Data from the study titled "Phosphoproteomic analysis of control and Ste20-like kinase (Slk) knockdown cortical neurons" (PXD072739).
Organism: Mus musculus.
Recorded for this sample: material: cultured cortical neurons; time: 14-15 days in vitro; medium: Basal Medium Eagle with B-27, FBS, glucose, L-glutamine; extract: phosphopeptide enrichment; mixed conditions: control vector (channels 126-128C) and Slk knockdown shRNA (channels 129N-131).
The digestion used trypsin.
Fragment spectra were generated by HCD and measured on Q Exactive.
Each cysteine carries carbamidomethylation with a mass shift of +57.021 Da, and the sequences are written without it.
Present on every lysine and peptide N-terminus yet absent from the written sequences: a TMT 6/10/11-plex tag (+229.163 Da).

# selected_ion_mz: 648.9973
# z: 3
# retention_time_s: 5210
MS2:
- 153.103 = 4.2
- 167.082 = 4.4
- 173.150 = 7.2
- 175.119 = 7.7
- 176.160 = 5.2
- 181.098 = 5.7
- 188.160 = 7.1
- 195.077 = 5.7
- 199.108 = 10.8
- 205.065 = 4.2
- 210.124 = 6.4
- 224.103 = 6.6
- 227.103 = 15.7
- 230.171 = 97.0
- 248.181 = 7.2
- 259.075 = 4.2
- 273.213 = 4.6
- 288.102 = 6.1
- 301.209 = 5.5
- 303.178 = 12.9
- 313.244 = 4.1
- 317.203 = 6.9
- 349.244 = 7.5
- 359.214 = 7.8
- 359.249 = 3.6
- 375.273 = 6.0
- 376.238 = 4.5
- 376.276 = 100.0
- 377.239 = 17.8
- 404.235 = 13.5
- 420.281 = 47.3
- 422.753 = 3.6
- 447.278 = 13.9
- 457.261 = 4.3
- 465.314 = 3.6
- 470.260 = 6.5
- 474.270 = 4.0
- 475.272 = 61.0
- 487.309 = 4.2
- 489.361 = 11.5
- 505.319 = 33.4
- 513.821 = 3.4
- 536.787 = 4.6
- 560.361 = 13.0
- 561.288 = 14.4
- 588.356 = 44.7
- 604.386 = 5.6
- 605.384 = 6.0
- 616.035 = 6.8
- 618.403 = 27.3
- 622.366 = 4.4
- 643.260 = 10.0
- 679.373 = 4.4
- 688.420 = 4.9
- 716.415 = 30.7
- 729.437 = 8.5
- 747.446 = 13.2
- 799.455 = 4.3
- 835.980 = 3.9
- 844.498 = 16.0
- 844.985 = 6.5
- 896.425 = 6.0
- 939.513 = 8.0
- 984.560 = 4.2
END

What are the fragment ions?
ion	m/z
y1 +K	376.276
y2 +E	505.319
y3 +L	618.403
y4 +E	747.446
y5 +P	844.498
y5 2+	422.753
b1 +S	317.203
b2 +S	404.235
b3 +A	475.272
b4 +I	588.356
b5 +Q	716.415
y1-NH3	359.249
y2-H2O	487.309
y4-H2O	729.437
y7-H3PO4	984.560
b3-H2O	457.261
b6-CH4SO	799.455
a2	376.238
a3	447.278
a4	560.361
a5	688.420
internal PE-CO	199.108
internal M[+15.9949]G	205.065
internal PE	227.103
intact tag	230.171

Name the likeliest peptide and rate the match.
SSAIQM[+15.9949]GT[+79.9663]PELEK, secure, 99%

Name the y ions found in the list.
y1, y2, y3, y4 and y5.